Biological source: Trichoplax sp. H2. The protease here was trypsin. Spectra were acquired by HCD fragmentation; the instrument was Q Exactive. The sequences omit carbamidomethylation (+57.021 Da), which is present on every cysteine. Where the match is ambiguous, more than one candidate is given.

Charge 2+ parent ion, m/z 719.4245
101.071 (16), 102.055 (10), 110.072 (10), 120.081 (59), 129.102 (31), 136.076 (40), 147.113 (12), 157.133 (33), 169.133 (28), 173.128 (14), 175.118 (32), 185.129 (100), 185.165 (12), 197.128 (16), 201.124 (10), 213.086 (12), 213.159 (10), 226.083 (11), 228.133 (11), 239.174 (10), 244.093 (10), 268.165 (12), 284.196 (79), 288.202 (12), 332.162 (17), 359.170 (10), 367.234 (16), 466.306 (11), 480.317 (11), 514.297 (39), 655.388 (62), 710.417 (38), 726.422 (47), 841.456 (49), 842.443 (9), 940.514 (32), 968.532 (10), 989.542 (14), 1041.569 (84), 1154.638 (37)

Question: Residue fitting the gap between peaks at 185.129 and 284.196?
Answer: It works out to 99.067, which fits valine (V) (residue mass 99.068).

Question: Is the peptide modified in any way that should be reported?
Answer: The answer is no.

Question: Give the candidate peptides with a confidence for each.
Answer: ALVLTVDAPVLGNR
ID confidence: 99%
Other candidates: none close

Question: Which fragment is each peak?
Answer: 157.13: a2; 169.13: int. PV-CO; 173.13: int. TV-CO; 175.12: y1; 185.13: b2; 185.17: int. LV-CO; 197.13: int. PV; 201.12: int. TV; 213.16: int. LV; 268.17: int. APV; 284.20: b3; 367.23: int. PVLG; 480.32: b5-H2O; 655.39: y6; 710.42: p-H2O^2; 726.42: y7; 841.46: y8; 940.51: y9; 1041.57: y10; 1154.64: y11

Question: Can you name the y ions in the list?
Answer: y1, y6, y7, y8, y9, y10 and y11.

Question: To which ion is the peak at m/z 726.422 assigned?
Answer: m/z 726.422, ion y7, the last 7 residues (APVLGNR), charge 1+.

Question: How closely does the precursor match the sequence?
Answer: -0.5 ppm, based on a calculated m/z of 719.4248.

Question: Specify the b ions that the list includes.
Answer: b2 and b3.